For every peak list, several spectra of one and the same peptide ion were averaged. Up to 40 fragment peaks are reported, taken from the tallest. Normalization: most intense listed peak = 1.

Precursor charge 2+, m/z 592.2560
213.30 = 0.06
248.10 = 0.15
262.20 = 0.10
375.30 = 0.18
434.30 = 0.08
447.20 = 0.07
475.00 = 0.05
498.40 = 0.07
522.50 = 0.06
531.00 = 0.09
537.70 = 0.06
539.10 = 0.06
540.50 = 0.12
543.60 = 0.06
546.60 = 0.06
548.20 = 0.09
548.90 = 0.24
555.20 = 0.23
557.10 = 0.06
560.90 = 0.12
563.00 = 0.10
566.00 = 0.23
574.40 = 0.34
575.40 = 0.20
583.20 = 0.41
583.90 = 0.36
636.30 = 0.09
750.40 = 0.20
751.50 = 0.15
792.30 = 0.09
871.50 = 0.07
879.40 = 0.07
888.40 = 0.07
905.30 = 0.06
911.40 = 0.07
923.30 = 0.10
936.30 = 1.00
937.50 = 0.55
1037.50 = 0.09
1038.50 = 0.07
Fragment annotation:
262.20 → y2
375.30 → y3
522.50 → y4
636.30 → y5
750.40 → y6
879.40 → y7
936.30 → y8
548.90 → y9++
248.10 → b2
434.30 → b4
548.20 → b5
1037.50 → b9
792.30 → b7-NH3
905.30 → b8-NH3
583.20 → precursor-H2O++
1038.50 → b9 isotope
Candidate: SC[Carbamidomethyl]GENNFIDK
Certainty: confident
PTMs: carbamidomethylation on C2
Molecular formula: C48H74N14O19S
Backbone bonds with an ion: 9 of 9
Protein: SAGA complex/NuA4 acetyltransferase complex subunit Tra1 (tra1, Q9HFE8)
Residues: 1730-1739
Taxon: Schizosaccharomyces pombe
Residues whose order the peaks leave open: none

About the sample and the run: Sample from Schizosaccharomyces pombe. Fragmentation: CID. The fragment scans are low resolution (about ±0.5 m/z).